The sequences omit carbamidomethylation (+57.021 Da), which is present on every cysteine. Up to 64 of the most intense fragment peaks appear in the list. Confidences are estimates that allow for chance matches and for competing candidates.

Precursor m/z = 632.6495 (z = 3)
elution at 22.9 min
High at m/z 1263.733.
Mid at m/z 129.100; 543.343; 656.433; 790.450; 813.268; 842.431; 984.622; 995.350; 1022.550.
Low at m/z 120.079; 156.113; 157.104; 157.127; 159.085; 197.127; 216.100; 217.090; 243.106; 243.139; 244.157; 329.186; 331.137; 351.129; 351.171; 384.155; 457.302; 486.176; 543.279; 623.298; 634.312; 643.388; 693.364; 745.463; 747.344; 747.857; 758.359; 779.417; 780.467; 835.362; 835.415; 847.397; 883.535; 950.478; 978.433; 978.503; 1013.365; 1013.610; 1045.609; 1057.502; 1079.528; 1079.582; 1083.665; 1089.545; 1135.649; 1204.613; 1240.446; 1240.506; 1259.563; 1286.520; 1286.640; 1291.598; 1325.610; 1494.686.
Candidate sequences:
1. DHNSDDEVTVQLVSIPK (0.90)
Modified residues: none
Elemental formula: C80H130N22O31
Monoisotopic mass: 1894.9272 Da
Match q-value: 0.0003
Stretches of unproven order: D1-E7, V10-Q11, V13-K17
Peaks accounted for: 129.100 y(1)-H2O | 543.343 y(5) | 656.433 y(6) | 813.268 b(7) | 984.622 y(9) | 995.350 b(9)-H2O | 1013.365 b(9) | 1083.665 y(10) | 1240.506 b(11)

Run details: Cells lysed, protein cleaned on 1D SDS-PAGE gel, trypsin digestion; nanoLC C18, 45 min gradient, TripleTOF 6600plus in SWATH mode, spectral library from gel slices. Recorded for this sample: organism: Schwanniomyces etchellsii; strain: CECT 11406; material: yeast cells. Protease used: trypsin. The spectra were recorded on TripleTOF 6600+.